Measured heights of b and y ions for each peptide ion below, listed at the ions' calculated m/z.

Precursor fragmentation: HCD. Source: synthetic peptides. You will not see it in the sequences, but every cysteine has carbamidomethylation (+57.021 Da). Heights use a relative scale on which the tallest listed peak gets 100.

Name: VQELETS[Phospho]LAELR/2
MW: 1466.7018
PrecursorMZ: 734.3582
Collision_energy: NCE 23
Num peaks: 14
175.119 29 y1+
228.134 100 b2+
288.203 41 y2+
357.177 90 b3+
417.246 35 y3+
470.261 40 b4+
488.283 23 y4+
599.304 32 b5+
700.351 23 b6+
869.413 67 y7+
980.434 36 b8+
998.455 54 y8+
1111.539 65 y9+
1240.582 91 y10+

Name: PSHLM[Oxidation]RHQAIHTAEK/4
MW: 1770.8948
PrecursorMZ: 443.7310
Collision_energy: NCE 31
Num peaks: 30
147.113 68 y1+
185.092 33 b2+
276.155 34 y2+
293.153 31 y5++
322.151 11 b3+
335.168 15 b8+++
347.193 41 y3+
358.847 14 b9+++
369.689 5 b6++
438.219 15 b7++
442.228 18 b11+++
446.563 13 y11+++
448.240 85 y4+
449.243 20 y8++
475.910 20 b12+++
484.258 36 y12+++
499.590 7 b13+++
502.248 44 b8++
517.773 6 y9++
529.944 60 y13+++
537.767 89 b9++
542.604 24 b14+++
558.955 100 y14+++
585.299 52 y5+
594.309 53 b10++
662.838 20 b11++
669.341 18 y11++
698.383 13 y6+
725.883 38 y12++
769.420 11 y7+

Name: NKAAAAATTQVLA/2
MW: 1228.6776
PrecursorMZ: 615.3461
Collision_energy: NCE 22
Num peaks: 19
203.139 44 y2+
243.145 4 b2+
302.207 6 y3+
314.182 2 b3+
385.219 8 b4+
456.257 12 b5+
464.746 34 b10++
514.280 100 b11++
527.294 18 b6+
531.314 2 y5+
570.822 42 b12++
598.331 20 b7+
632.361 6 y6+
699.378 6 b8+
703.398 4 y7+
774.436 2 y8+
800.426 4 b9+
928.485 20 b10+
1027.553 44 b11+

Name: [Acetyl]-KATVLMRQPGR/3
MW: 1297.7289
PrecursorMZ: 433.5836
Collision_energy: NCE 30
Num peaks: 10
171.113 9 b1+
175.119 6 y1+
242.150 5 b2+
329.193 3 y3+
372.700 2 y6++
429.242 5 y7++
457.252 3 y4+
478.777 7 y8++
529.300 29 y9++
564.819 100 y10++

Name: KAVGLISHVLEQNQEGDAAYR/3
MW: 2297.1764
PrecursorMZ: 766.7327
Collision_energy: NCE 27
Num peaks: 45
175.119 29 y1+
200.139 20 b2+
299.208 24 b3+
338.182 24 y2+
356.229 7 b4+
403.748 98 b8++
409.219 22 y3+
453.282 88 b9++
455.207 5 y8++
469.313 22 b5+
480.257 68 y4+
509.824 49 b10++
512.228 7 y9++
574.345 66 b11++
576.257 12 y10++
582.397 17 b6+
595.283 15 y5+
638.375 56 b12++
640.779 5 y11++
652.305 100 y6+
669.429 22 b7+
695.396 37 b13++
697.321 5 y12++
759.425 46 b14++
781.348 100 y7+
806.488 44 b8+
815.384 20 y14++
823.947 22 b15++
858.900 20 y15++
905.557 32 b9+
909.406 41 y8+
909.971 10 b17++
915.442 20 y16++
945.489 7 b18++
971.984 7 y17++
1000.495 37 y18++
1018.641 15 b10+
1023.449 61 y9+
1050.029 44 y19++
1085.548 41 y20++
1147.683 22 b11+
1151.508 29 y10+
1275.742 5 b12+
1280.550 24 y11+
1393.634 20 y12+

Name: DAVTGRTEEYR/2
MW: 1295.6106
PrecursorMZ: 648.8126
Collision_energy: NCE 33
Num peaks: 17
175.119 20 y1+
187.071 15 b2+
286.140 7 b3+
338.182 48 y2+
387.187 4 b4+
455.723 3 y7++
467.225 9 y3+
506.246 3 y8++
555.781 3 y9++
591.299 100 y10++
596.267 3 y4+
600.310 3 b6+
697.315 11 y5+
830.400 10 b8+
959.443 38 b9+
1011.485 2 y8+
1122.506 8 b10+